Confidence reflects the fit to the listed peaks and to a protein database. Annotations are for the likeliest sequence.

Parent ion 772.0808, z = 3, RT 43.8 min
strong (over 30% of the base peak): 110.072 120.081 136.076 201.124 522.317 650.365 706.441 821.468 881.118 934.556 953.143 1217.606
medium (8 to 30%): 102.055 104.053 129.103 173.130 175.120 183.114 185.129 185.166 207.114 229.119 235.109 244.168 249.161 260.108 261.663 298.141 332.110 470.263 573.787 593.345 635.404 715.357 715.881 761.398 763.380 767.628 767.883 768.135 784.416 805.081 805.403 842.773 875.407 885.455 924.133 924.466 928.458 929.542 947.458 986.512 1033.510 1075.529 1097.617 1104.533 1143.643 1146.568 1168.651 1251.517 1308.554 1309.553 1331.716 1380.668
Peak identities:
b2 201.124
Imm-Y 136.076
y4 522.317
y7 821.468
b7 650.365
b12 1217.606
Imm-F 120.081
y8 934.556
Imm-H 110.072
y6 706.441
y1 175.120
AY-CO internal 207.114
b2-H2O 183.114
LD internal 229.119
y9 1097.617
AY internal 235.109
b11 1146.568
b9 928.458
y5 635.404
b11++ 573.787
b10 1075.529
y17++ 986.512
y10 1168.651
b6 593.345
AL internal 185.129
b13 1380.668
y4++ 261.663
a3 244.168
a2 173.130
Peptide candidates:
1. ISAAHLGYDFAAYLDALPLHR (probable, 90%)
Modified residues: none; Calculated monoisotopic mass: 2313.1906 Da; Error: +12.9 ppm; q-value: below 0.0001; Protein match: Conserved domain protein (DVU_3001, Q726V5); Residues: 175-195; Protein's organism: Nitratidesulfovibrio vulgaris; Order taken from the database: I1-S2, H5-L6, Y8-D9, P18-H20

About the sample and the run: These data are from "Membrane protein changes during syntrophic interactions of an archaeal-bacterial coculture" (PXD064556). Species listed for the study: Nitratidesulfovibrio vulgaris str. Hildenborough and Methanococcus maripaludis S2. Sample conditions: material: whole cells; medium: CCMA medium, anaerobic, 37 °C; time: stationary phase. Digestion protease: trypsin. Measured on Orbitrap Exploris 480 (HCD).